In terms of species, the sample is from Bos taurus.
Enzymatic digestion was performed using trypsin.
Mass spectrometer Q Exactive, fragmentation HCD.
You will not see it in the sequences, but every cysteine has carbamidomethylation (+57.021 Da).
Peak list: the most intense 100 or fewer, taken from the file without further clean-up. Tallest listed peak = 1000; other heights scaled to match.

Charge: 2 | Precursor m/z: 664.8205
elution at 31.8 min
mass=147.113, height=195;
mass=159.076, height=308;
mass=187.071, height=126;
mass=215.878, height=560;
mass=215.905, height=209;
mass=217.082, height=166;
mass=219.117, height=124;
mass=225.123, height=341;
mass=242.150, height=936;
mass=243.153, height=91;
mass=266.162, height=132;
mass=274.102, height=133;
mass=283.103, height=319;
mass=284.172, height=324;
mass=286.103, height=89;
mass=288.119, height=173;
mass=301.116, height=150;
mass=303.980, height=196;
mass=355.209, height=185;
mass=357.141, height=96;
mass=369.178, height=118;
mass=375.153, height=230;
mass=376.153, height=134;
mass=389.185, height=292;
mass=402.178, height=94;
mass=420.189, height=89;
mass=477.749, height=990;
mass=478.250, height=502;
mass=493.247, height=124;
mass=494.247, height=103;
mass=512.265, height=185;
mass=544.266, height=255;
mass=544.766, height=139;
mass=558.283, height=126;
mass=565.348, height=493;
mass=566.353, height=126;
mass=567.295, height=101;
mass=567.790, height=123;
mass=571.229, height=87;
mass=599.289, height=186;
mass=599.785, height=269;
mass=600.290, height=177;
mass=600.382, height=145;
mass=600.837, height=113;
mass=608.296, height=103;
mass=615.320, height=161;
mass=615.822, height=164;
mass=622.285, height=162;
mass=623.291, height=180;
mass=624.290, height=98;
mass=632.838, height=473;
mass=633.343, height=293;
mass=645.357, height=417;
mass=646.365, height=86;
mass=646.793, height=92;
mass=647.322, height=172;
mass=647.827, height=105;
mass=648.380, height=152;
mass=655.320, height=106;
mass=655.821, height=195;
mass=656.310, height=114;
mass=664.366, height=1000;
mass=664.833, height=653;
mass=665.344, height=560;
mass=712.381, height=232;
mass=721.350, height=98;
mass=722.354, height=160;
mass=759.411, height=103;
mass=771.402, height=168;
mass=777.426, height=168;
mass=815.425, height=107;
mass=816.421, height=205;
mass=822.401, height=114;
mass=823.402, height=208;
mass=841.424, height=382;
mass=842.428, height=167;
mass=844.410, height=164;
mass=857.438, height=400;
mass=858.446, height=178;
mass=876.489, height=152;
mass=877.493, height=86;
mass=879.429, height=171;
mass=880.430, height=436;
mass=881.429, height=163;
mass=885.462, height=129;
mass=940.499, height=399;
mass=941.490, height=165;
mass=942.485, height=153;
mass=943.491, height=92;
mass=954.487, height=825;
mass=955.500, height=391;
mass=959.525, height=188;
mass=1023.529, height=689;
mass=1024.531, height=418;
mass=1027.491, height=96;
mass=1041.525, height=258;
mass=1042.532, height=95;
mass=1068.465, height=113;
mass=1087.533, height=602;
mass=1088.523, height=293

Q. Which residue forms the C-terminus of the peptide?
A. K = lysine.

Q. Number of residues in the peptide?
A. Residue count: 13.

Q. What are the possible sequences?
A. {"TGESPPDPINSSK": "99%"}

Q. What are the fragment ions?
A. 147.113 y1; 645.357 y6; 857.438 y8; 954.487 y9; 477.749 y9^2; 1041.525 y10; 159.076 b2; 288.119 b3; 375.153 b4; 512.265 y10-H2O^2; 357.141 b4-H2O; 655.821 precursor-H2O^2; 656.310 precursor-NH3^2; 274.102 int GES; 478.250 y9^2 M+1; 646.365 y6 M+1; 858.446 y8 M+1; 1042.532 y10 M+1
Another precursor seems to contribute: EGNFGTVEGAM(ox)AK (2+, m/z 663.80): 187.071 b2; 301.116 b3; 493.247 y5; 622.285 y6; 822.401 y8; 879.429 y9